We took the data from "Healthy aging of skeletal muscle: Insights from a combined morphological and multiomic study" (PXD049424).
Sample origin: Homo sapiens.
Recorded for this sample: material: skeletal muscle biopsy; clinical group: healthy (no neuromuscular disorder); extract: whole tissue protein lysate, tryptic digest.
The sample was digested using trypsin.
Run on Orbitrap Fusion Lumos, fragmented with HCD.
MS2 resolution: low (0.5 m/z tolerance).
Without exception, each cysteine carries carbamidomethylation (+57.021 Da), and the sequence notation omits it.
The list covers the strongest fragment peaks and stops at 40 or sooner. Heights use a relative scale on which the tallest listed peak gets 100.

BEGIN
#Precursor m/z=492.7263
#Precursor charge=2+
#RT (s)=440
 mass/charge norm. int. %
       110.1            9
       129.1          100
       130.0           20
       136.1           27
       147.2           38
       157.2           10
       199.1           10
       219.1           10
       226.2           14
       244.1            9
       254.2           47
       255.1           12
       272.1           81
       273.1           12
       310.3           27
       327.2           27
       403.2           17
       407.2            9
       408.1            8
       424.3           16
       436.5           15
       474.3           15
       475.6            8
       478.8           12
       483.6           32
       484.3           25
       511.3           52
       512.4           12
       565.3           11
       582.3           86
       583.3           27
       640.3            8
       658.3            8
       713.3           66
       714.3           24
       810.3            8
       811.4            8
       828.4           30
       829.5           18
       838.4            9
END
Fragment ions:
- 129.1: a1
- 136.1: imm. Y
- 147.2: y1
- 157.2: b1
- 244.1: a2
- 254.2: b2-H2O
- 272.1: b2
- 310.3: y2
- 403.2: b3
- 407.2: y3-NH3
- 424.3: y3
- 474.3: b4
- 483.6: precursor-H2O^2
- 511.3: y4
- 512.4: y4 13C
- 565.3: y5-NH3
- 582.3: y5
- 583.3: y5 13C
- 658.3: b6-NH3
- 713.3: y6
- 714.3: y6 13C
- 828.4: y7
- 829.5: y7 13C
- 838.4: b7
Shortlist: {"[+27.9949]-KDMASNYK": "90%"}
Calculated monoisotopic mass: 983.4382 Da
Error: -0.2 ppm
Matched intensity: 79%
Bond coverage: 7 of 7
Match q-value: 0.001
From protein: Myoglobin (MB, P02144)
Residues: 141-148
Protein's organism: Homo sapiens
Neutral mass: 983.438 Da
Order not shown by the fragments: none